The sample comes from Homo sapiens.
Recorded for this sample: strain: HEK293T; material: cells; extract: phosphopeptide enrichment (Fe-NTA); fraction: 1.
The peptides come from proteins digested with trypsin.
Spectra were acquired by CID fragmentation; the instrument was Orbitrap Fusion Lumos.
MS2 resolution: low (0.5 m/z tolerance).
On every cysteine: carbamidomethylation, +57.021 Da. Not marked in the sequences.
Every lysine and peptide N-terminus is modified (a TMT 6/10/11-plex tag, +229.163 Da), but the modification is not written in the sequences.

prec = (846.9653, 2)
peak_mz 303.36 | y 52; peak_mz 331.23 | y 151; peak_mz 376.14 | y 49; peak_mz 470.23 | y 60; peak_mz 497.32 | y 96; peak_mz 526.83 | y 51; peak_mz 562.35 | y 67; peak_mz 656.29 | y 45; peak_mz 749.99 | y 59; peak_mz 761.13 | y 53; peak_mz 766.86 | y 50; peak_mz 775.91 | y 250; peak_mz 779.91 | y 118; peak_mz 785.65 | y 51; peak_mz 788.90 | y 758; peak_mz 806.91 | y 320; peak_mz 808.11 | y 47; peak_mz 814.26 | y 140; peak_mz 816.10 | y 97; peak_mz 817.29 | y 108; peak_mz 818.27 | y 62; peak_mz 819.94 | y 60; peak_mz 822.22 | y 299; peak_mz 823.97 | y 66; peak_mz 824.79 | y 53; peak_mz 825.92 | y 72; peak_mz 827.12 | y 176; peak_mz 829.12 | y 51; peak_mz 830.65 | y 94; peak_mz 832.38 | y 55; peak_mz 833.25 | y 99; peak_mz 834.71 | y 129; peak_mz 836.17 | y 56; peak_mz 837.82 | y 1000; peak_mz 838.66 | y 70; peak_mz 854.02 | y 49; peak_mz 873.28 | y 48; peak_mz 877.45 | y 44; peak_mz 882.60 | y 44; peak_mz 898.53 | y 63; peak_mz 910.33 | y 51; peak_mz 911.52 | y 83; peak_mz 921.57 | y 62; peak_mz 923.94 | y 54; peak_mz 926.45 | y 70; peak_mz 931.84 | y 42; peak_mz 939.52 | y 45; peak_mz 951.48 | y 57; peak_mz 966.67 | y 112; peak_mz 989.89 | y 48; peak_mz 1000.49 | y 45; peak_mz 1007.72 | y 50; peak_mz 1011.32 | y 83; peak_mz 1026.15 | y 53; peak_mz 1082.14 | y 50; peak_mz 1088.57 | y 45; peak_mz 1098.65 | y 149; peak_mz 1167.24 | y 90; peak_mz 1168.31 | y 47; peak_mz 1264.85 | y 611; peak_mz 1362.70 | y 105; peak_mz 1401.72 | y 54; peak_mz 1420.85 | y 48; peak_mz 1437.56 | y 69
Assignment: TPS(ph)SQNLLALLAR
Confidence: good
Chemical formula: C68[13C]4H127N19[15N]O24P; Matched intensity: 31%; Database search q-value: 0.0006; Protein's organism: Homo sapiens; Precursor neutral mass: 1691.916 Da; Order not shown by the fragments: P2-S3, S4-L7, L8-R13
Annotation: 656.29 -> y6 | 1098.65 -> y10 | 1362.70 -> y12 | 331.23 -> b1 | 1264.85 -> y12-H3PO4 | 497.32 -> b3-H3PO4 | 939.52 -> b7-H3PO4 | 1420.85 -> b12-H3PO4 | 303.36 -> a1 | 837.82 -> p-H2O++